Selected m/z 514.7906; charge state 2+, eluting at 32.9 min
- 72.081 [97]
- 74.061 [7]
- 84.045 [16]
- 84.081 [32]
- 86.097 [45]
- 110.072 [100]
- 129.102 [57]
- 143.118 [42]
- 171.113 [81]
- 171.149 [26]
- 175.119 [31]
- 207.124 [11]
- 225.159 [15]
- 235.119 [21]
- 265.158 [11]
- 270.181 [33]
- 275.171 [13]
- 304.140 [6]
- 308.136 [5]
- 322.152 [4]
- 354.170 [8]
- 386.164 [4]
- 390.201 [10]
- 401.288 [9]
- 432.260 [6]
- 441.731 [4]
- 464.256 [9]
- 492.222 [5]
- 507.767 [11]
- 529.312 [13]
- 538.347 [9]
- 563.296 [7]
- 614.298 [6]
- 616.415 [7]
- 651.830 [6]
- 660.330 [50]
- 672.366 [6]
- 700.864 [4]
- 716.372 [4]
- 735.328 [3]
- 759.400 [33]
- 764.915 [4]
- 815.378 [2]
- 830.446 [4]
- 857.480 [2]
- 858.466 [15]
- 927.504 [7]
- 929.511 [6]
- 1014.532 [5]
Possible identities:
1. VAVVGNVDAGK	99%
Formula: C44H77N13O15; Intensity explained: 52%; Bond coverage: 6 of 10; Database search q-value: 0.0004; Measured neutral mass: 1027.567 Da
Annotation: imm(V) at 72.081, b2 at 171.113, y1-H2O at 129.102, y7 at 660.330, a2 at 143.118, y8 at 759.400, b3 at 270.181, imm(K-NH3) at 84.081, y9 at 858.466, y3 at 275.171, y4 at 390.201, y10 at 929.511, int GNVD at 386.164, y7-NH3^2 at 322.152
Probable co-eluting peptide: SPHSTVPEHHPHPISPYEHLLR, charge 5, m/z 514.26; its peaks: y1 at 175.119, y3 at 401.288, y4 at 538.347, y6 at 830.446, y7 at 927.504, y8 at 1014.532

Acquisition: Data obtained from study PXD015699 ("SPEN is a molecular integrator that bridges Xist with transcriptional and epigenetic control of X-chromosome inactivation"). Source species: Mus musculus. Sample conditions: material: nuclear extract; extract: GFP-trap immunoprecipitate. The protease used was trypsin. Setup: Q Exactive HF-X, HCD.